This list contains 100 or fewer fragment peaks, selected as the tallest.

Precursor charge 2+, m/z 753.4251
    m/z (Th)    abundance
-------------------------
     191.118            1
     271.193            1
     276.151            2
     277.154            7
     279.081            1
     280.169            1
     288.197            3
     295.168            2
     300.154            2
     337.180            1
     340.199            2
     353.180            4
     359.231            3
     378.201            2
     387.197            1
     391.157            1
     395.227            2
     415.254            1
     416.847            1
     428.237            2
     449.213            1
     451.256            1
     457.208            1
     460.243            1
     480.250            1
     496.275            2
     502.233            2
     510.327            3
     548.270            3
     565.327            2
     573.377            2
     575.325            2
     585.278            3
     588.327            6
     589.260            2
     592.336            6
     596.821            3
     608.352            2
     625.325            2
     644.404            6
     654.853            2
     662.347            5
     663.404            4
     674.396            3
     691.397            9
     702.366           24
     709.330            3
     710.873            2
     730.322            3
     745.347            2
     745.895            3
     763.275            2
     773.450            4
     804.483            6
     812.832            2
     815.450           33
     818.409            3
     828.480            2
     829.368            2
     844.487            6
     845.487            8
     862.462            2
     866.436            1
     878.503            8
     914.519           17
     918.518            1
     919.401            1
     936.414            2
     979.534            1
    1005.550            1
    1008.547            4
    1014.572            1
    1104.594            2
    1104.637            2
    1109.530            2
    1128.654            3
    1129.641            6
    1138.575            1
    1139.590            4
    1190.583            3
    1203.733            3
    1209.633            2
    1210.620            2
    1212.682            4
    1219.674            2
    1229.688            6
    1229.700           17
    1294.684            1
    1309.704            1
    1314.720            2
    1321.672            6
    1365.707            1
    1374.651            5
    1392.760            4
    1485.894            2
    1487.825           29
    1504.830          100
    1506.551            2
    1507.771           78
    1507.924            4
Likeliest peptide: LYTK[hydroxyisobutyryl]VINWVQR (0.90)
Precursor mass error: -3.0 ppm
Cleavages seen: 8 of 10
Protein: Influenza virus NS1A-binding protein homolog (Ivns1abp, Q920Q8)
Residues: 194-204
Protein's organism: Mus musculus
Residues whose order the peaks leave open: V9-R11
Marked peaks:
  588.327 y4
  702.366 y5
  815.450 y6
  914.519 y7
  1128.654 y8
  1229.700 y9
  1392.760 y10
  277.154 b2
  378.201 b3
  592.336 b4
  691.397 b5
  804.483 b6
  918.518 b7
  1104.594 b8
  1212.682 y9-NH3
  451.256 b7-NH3²⁺
  1314.720 b10-NH3
  663.404 a5
  415.254 int. TK[hydroxyisobutyryl]V

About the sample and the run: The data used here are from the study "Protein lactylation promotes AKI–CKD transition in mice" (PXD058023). organism=Mus musculus. Sample conditions: material: kidney. Proteins were subjected to digestion with trypsin. Source instrument: timsTOF Pro. Peaks come from MaxQuant's processed lists, in which most multiply charged fragments are given as 1+.